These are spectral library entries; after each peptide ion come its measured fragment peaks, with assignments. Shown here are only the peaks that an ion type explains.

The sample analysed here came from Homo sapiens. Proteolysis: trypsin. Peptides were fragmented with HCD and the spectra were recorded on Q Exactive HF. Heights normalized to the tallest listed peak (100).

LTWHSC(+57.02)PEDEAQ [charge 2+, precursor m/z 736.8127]
130.050	75 y1-17
147.077	100 y1
159.092	4 imm. W
187.145	7 a2
199.109	5 internal-PE-28
200.104	4 y2-18
201.088	21 y2-17
215.140	6 b2
217.083	3 internal-ED-28
218.114	49 y2
225.099	3 internal-HS
227.104	6 internal-PE
245.078	14 internal-ED
296.151	3 internal-WH-28
316.115	5 internal-DEA
324.146	3 internal-WH
342.131	17 internal-PED
383.209	3 b3-18
385.129	4 internal-HSC(+57.02)
471.174	11 internal-PEDE
510.283	9 a4
538.280	14 b4
542.212	8 internal-PEDEA
571.209	3 internal-WHSC(+57.02)
607.299	4 b5-18
625.311	10 b5
670.274	4 y6-18
688.281	8 y6
757.346	5 a6
767.332	22 b6-18
785.342	31 b6
1011.438	15 b8
1108.449	4 b9-18
1126.464	25 b9
1227.512	7 a10
1237.494	5 b10-18
1255.509	25 b10
1298.551	5 a11
1308.532	6 b11-18
1326.545	24 b11
Chance of being right: 0.99

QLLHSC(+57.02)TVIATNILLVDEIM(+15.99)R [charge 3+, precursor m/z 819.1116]
175.119	50 y1
200.140	13 internal-NI-28
213.160	13 internal-VI
216.099	22 internal-TN
228.135	18 internal-NI
269.125	18 internal-ATN-18
287.136	21 internal-ATN
322.157	11 y2
371.242	13 y3-64
400.219	13 internal-IATN
435.239	20 y3
500.286	24 y4-64
564.283	28 y4
615.310	39 y5-64
679.310	56 y5
714.383	59 y6-64
778.375	83 y6
822.398	18 b7-18
827.463	78 y7-64
840.406	16 b7
891.465	89 y7
922.452	36 b8-17
939.473	81 b8
940.555	72 y8-64
1004.547	100 y8
1035.529	18 b9-17
1052.548	48 b9
1123.590	25 b10
Chance of being right: 0.99

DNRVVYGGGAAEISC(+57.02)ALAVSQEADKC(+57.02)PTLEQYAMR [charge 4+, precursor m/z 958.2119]
136.076	22 imm. Y
175.120	22 y1
201.088	28 internal-AE
248.071	10 internal-SC(+57.02)
306.160	10 y2
319.108	12 internal-SC(+57.02)A
345.161	8 internal-C(+57.02)AL
377.198	15 y3
432.193	17 internal-ISC(+57.02)A
459.726	13 b9(2+)
469.290	10 internal-NRVV
485.248	16 b4
495.246	13 b10(2+)
540.263	19 y4
584.318	56 b5
651.827	11 b13(2+)
668.320	32 y5
747.379	26 b6
797.364	44 y6
910.445	27 y7
918.443	18 b9
963.940	21 y16(2+)
989.489	42 b10
1011.498	14 y8
1013.473	18 y17(2+)
1032.531	10 a11
1048.991	25 y18(2+)
1060.515	38 b11
1105.535	17 y19(2+)
1108.547	85 y9
1141.045	9 y20(2+)
1141.554	19 y20(2+) iso1
1189.561	100 b12
1221.059	16 y21(2+)
1264.582	24 y22(2+)
1265.081	42 y22(2+) iso1
1268.583	36 y10
1302.646	19 b13
1389.662	12 b14
1396.677	16 y11
1397.673	18 y11 iso1
1582.735	11 y13
Chance of being right: 0.99